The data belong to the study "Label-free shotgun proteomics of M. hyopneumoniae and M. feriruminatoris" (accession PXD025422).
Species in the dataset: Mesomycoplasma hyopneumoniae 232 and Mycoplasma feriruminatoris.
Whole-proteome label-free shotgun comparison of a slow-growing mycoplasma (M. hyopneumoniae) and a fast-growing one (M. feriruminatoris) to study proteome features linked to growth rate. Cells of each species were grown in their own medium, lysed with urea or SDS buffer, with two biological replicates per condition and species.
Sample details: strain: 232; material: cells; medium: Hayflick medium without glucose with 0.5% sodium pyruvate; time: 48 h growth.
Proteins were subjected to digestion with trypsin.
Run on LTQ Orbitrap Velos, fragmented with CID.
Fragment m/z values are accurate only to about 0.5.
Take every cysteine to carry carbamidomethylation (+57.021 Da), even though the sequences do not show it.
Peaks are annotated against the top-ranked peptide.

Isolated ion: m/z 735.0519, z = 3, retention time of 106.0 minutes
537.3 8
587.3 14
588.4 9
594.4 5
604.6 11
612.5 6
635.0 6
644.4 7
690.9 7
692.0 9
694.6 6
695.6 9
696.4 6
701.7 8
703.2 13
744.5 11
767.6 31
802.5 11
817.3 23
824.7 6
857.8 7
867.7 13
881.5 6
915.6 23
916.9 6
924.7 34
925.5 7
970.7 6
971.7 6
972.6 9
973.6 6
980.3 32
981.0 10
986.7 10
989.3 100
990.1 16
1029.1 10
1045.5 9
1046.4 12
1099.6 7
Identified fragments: 587.3: y10++ | 644.4: y11++ | 767.6: y13++ | 867.7: y15++ | 924.7: y16++ | 989.3: y17++ | 1045.5: y18++ | 1029.1: b18++ | 915.6: y16-H2O++ | 1099.6: b10-H2O | 817.3: y14++ or b7
Putative IDs:
1. LLENTVFVNSINEFEHAVK (firm)
Mods: none; Calculated monoisotopic mass: 2202.1321 Da; Bond coverage: 8 of 18; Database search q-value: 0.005; From protein: Proline--tRNA ligase (proS, Q600Q7); Location: 399-417; Protein's organism: Mesomycoplasma hyopneumoniae; Order not fixed by the main ion series: T5-V6, F7-V8, S10-V18